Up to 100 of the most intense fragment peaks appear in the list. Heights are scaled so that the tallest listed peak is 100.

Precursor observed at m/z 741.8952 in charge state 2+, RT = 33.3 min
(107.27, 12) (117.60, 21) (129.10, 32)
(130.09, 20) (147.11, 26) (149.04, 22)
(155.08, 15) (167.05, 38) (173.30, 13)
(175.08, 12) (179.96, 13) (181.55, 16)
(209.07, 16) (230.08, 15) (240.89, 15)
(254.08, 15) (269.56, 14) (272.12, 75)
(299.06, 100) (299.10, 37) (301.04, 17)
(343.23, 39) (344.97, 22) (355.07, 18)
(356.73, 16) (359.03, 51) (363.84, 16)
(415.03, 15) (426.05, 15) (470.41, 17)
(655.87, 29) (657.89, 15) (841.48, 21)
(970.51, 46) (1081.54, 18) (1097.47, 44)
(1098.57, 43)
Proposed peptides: {"GDVIQEVNREPVK": 0.99}
Mods: none | Theoretical neutral mass: 1481.7838 Da | Matched intensity: 36% | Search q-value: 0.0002 | Protein match: Putative periplasmic serine endoprotease DegP-like (htrA, A0A0K2GGK4) | Protein positions: 456-468 | Species: Nitrospira moscoviensis | Neutral mass: 1481.776 Da | Order taken from the database: G1-D2, V7-E10, P11-V12
Peak labels: 272.12 b(3), 970.51 y(8), 1098.57 y(9), 343.23 y(3), 129.10 y(1)-H2O, 655.87 y(11)++, 147.11 y(1), 841.48 y(7), 130.09 y(1)-NH3, 1081.54 y(9)-NH3

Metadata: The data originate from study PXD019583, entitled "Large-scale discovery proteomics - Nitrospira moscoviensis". Sample organism: Nitrospira moscoviensis. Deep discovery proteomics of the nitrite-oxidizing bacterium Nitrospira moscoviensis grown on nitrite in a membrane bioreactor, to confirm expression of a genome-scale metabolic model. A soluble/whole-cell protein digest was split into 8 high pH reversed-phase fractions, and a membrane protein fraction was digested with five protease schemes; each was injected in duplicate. Recorded for this sample: run type: fraction series; strain: M-1; genome: NZ_CP011801.1; material: cells; medium: NOB mineral salts medium with nitrite; setting: membrane bioreactor, steady state; extract: soluble protein fraction, high pH reversed-phase fractionated; fraction: high pH fraction 2. The proteins underwent trypsin digestion. The instrument was Q Exactive.